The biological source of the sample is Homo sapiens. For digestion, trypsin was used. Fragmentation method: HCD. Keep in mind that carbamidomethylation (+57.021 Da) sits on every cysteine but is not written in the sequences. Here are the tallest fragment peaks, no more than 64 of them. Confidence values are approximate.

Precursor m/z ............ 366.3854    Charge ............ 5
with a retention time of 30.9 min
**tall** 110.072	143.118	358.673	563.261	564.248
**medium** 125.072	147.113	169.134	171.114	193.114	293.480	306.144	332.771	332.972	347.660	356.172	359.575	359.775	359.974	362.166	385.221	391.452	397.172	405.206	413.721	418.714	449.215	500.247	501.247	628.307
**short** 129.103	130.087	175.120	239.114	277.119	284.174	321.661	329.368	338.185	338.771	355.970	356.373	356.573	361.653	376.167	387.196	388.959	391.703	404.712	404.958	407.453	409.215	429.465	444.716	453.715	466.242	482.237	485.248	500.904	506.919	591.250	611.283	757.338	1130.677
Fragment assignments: 147.113 (y1), 284.174 (y2), 385.221 (y3), 193.114 (y3^2), 500.247 (y4), 628.307 (y5), 444.716 (y7^2), 129.103 (y1-H2O), 130.087 (y1-NH3), 482.237 (y4-H2O), 611.283 (y5-NH3), 306.144 (y5-NH3^2), 757.338 (y6-H2O), 110.072 (immonium H)
Call: NPVHNGHALLM(+15.99)QDTHK
Conf.: 0.90
PTMs: oxidation on M11; Precursor mass error: +3.3 ppm; Share of listed intensity explained: 19%; Stretches of unproven order: N1-L9, L10-M11